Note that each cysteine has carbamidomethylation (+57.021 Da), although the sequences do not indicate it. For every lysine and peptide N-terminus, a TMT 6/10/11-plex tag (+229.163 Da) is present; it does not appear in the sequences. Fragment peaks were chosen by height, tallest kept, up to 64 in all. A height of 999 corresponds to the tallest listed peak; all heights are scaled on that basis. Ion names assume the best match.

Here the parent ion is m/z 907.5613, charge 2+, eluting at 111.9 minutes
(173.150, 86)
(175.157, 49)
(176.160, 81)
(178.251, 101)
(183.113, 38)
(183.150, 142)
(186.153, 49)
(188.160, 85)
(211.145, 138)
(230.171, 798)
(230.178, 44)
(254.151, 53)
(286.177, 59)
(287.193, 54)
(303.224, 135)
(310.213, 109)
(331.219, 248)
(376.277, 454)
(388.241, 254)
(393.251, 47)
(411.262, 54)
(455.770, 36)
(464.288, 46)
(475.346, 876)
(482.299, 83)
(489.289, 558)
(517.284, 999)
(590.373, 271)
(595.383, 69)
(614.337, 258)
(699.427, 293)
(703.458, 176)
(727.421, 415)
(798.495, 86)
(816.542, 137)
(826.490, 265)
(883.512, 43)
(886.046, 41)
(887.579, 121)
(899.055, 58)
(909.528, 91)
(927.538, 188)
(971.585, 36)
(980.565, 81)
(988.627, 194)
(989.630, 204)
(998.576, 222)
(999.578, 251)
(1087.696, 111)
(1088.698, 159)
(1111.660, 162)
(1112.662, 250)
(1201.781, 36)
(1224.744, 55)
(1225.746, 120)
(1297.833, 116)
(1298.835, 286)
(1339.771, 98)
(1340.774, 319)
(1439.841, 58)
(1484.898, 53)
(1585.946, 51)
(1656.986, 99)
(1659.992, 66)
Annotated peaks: {"376.28": "y1 +K", "475.35": "y2 +V", "590.37": "y3 +D", "703.46": "y4 +I", "816.54": "y5 +L", "887.58": "y6 +A", "988.63": "y7 +T", "1087.70": "y8 +V", "1297.83": "y10 +PI", "331.22": "b1 +T", "388.24": "b2 +G", "517.28": "b3 +E", "614.34": "b4 +P", "727.42": "b5 +I", "826.49": "b6 +V", "927.54": "b7 +T", "998.58": "b8 +A", "1111.66": "b9 +L", "1224.74": "b10 +I", "1339.77": "b11 +D", "909.53": "b7-18", "980.57": "b8-18", "303.22": "a1", "489.29": "a3", "699.43": "a5", "798.50": "a6", "183.15": "int(PI-28)", "211.15": "int(PI)", "286.18": "int(TAL)", "310.21": "int(PIV)", "411.26": "int(PIVT)", "482.30": "int(PIVTA)", "595.38": "int(PIVTAL)", "230.17": "tag ion", "989.63": "y7 M+1", "999.58": "b8 M+1"}
Interpretation: TGEPIVTALIDVK (confidence 99%)
Error: +6.3 ppm
Intensity explained: 78%
Backbone bonds with an ion: 12 of 12
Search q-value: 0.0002
Neutral mass: 1813.108 Da

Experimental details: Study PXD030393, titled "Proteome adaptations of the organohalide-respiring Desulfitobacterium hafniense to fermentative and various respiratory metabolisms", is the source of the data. Sample from Desulfitobacterium hafniense DCB-2. Sample conditions: strain: DCB-2; material: cells; extract: OFF-Gel peptide fraction; fraction: 02. Digestion of the proteins employed trypsin. MS/MS on Orbitrap Fusion Lumos, fragmentation by HCD.